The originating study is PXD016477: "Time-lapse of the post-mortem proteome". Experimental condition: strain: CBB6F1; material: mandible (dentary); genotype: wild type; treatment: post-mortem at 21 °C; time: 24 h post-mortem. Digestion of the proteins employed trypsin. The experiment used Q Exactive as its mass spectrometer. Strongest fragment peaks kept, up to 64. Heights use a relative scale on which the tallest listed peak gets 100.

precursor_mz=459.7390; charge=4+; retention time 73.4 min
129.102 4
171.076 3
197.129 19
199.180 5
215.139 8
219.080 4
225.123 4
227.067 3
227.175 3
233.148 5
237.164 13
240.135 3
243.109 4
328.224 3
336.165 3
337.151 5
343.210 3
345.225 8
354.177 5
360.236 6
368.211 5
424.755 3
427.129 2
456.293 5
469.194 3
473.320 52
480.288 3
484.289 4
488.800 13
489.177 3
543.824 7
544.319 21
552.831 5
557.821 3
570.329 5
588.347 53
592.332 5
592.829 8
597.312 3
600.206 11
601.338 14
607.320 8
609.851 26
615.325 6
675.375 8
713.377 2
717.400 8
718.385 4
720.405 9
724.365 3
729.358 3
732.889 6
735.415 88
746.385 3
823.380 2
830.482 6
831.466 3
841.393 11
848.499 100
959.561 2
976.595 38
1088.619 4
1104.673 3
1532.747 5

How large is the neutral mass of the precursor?
1834.927 Da, which is the difference m/z − 1.00728 multiplied by 4.

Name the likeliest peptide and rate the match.
ELEDMNQKLFDLRGK
Confidence in the match: confident

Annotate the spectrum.
y_3+ 360.24
y_4+ 473.32
y_4++ 237.16
y_5+ 588.35
y_6+ 735.42
y_6++ 368.21
y_7+ 848.50
y_7++ 424.76
y_8+ 976.60
y_8++ 488.80
y_9++ 552.83
y_10++ 609.85
y_11++ 675.38
y_12++ 732.89
y_1-H2O+ 129.10
y_3-NH3+ 343.21
y_4-NH3+ 456.29
y_6-H2O+ 717.40
y_6-NH3+ 718.39
y_7-H2O+ 830.48
y_7-NH3+ 831.47
y_8-NH3+ 959.56
y_8-NH3++ 480.29
y_9-H2O++ 543.82
y_9-NH3++ 544.32
y_10-NH3++ 601.34
b_2-H2O+ 225.12
b_4-H2O+ 469.19
a_2+ 215.14
int. NQ 243.11
int. NQKL 484.29
int. DMNQ 489.18

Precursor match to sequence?
Calculation gives m/z 459.7385, hence an error of +1.2 ppm.